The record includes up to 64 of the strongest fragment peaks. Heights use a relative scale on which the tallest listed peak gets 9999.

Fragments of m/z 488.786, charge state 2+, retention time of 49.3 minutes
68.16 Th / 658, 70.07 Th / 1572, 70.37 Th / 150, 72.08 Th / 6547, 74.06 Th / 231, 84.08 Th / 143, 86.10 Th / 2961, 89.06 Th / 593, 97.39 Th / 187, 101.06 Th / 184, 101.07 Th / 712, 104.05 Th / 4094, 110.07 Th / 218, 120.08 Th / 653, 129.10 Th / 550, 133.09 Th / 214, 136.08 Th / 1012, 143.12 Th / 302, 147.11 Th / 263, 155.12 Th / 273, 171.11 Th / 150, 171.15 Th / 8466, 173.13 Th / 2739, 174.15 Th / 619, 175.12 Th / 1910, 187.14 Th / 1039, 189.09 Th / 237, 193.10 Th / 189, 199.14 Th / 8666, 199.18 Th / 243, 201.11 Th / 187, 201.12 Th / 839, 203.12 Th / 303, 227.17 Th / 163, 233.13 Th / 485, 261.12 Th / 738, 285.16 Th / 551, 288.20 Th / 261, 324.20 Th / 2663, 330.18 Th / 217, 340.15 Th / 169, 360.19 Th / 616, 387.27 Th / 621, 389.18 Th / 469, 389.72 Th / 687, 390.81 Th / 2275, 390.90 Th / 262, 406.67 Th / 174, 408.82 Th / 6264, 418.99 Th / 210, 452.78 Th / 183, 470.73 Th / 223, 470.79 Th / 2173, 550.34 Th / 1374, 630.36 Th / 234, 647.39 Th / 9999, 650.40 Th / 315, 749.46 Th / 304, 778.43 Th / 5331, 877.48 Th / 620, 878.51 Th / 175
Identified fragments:
175.12,y1
288.20,y2
387.27,y3
550.34,y4
647.39,y5
324.20,y5 2+
778.43,y6
389.72,y6 2+
199.14,b2
330.18,b3
630.36,y5-NH3
171.15,a2
233.13,int(PY-CO)
261.12,int(PY)
360.19,int(PYV)
70.07,P immonium
72.08,V immonium
86.10,L/I immonium
104.05,M immonium
136.08,Y immonium
Candidate sequences: {"VVMPYVLR": 0.99}
Modified residues: none
Theoretical neutral mass: 975.5576 Da
Bond coverage: 6 of 7
Organism: Saccharomyces cerevisiae
Neutral mass: 975.557 Da
Order not shown by the fragments: none

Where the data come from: The sample was obtained from Saccharomyces cerevisiae. The study tests whether N-terminal acetyltransferases NatA, NatB and NatC bind translating ribosomes that make specific sets of proteins, especially mitochondrial precursors for NatC. Protein A-tagged catalytic subunits (Ard1p, Nat3p, Mak3p) were immunoprecipitated by selective translating ribosome affinity purification, with an untagged strain as control. Co-purified proteins were identified by label-free LC-MS/MS in two independent experiments. Recorded for this sample: strain: BY4741; material: cells; genotype: NAT3-protein A tagged; treatment: bait Nat3p (NatB); extract: IgG affinity purification of translating ribosomes (sel-TRAP). Peptides were generated by digestion with trypsin. How were the spectra acquired? On Q Exactive, using HCD.